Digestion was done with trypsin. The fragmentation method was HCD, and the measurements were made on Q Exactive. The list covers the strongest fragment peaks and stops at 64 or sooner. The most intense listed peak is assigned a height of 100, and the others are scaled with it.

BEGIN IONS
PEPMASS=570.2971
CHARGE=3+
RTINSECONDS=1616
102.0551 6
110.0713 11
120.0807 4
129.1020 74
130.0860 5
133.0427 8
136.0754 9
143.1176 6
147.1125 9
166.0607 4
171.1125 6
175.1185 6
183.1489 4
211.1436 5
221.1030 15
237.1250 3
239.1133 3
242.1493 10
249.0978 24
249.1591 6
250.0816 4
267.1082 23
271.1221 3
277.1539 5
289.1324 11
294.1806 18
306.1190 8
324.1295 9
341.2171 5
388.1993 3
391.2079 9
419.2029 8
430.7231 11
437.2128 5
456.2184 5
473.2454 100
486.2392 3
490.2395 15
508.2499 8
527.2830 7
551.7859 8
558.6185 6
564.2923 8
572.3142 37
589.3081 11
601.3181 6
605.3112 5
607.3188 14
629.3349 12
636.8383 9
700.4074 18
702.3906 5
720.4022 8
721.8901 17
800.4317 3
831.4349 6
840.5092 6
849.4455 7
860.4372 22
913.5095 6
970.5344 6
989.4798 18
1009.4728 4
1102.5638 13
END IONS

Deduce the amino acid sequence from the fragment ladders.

The neutral mass is 1707.869 Da for the 3+ precursor at m/z 570.2971.

Series: y; read from: C-terminus; start: water plus a proton (19.018):
y1 175.1185: +156.1007 = R
y 473.2454: +298.1269 = unidentified residues
y 572.3142: +99.0688 = V
y 700.4074: +128.0932 = K
y 860.4372: +160.0298 = C(+57.02)
y 989.4798: +129.0426 = E
y 1102.5638: +113.0840 = L/I
Remaining mass between the last y ion and MH+: 606.31 = unidentified residues

The b ions, taken from the N-terminus, build up from a proton (1.007):
b2 267.1082: +266.1009 = perhaps E + H (order unknown)
b3 324.1295: +57.0213 = G
b4 437.2128: +113.0833 = L/I
b5 508.2499: +71.0371 = A
b6 607.3188: +99.0689 = V
b7 720.4022: +113.0834 = L/I
b8 849.4455: +129.0433 = E
b9 1009.4728: +160.0273 = C(+57.02)

The steps fix {266.1009}GLAVLEC(cam)KV{298.1269}R, where a mass stands for residues that they leave open. Any L could be I.

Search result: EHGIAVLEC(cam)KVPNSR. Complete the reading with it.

266.1009 Da is EH, whose residues add up to 266.102.
298.1269 Da is PNS, whose residues add up to 298.128.
The whole peptide comes to 1707.873 Da, against 1707.869 measured.

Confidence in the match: 99%
Ion assignments: y_1+ = 175.12, y_4+ = 473.25, y_4++ = 237.13, y_5+ = 572.31, y_6+ = 700.41, y_7+ = 860.44, y_7++ = 430.72, y_8+ = 989.48, y_9+ = 1102.56, y_9++ = 551.79, y_10++ = 601.32, y_11++ = 636.84, y_13++ = 721.89, y_14+++ = 527.28, b_2+ = 267.11, b_3+ = 324.13, b_4+ = 437.21, b_5+ = 508.25, b_6+ = 607.32, b_7+ = 720.40, b_8+ = 849.45, b_9+ = 1009.47, y_4-NH3+ = 456.22, y_8-H2O++ = 486.24, b_2-H2O+ = 249.10, b_3-H2O+ = 306.12, b_4-H2O+ = 419.20, b_5-H2O+ = 490.24, b_6-H2O+ = 589.31, b_7-H2O+ = 702.39, b_8-H2O+ = 831.43, a_1+ = 102.06, a_2+ = 239.11, p-H2O+++ = 564.29, int GI-CO = 143.12, int GI = 171.11, int GIA = 242.15, int C(cam)K = 289.13, int GIAV = 341.22, int C(cam)KV = 388.20, imm H = 110.07, imm C(cam) = 133.04